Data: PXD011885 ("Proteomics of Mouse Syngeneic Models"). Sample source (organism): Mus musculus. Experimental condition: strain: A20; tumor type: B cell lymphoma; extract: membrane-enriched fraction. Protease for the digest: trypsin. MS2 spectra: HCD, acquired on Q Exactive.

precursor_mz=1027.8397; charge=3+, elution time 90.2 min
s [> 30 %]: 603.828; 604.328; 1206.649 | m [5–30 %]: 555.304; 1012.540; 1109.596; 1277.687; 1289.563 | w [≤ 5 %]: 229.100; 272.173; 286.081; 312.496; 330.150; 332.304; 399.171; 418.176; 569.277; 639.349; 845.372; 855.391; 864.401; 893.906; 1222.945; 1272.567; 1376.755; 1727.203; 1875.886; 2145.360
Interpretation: QEEKEEVTMNAPMTSVAPPPSVLSQEPR (confidence 90%)
Chemical formula: C130H213N35O47S2
Calculated mass: 3080.4795 Da
Precursor error: +5.8 ppm
Matched intensity: 89%
Bond coverage: 7 of 27
Species: Mus musculus
Observed mass: 3080.497 Da
Matched peaks:
1206.649 → y11
604.328 → y11(2+)+i
603.828 → y11(2+)
1277.687 → y12
1109.596 → y10
555.304 → y10(2+)
1012.540 → y9
1289.563 → b11
272.173 → y2
639.349 → y12(2+)
1376.755 → y13
418.176 → internal TMNA
330.150 → internal PMT
229.100 → internal PM
893.906 → b16-H2O(2+)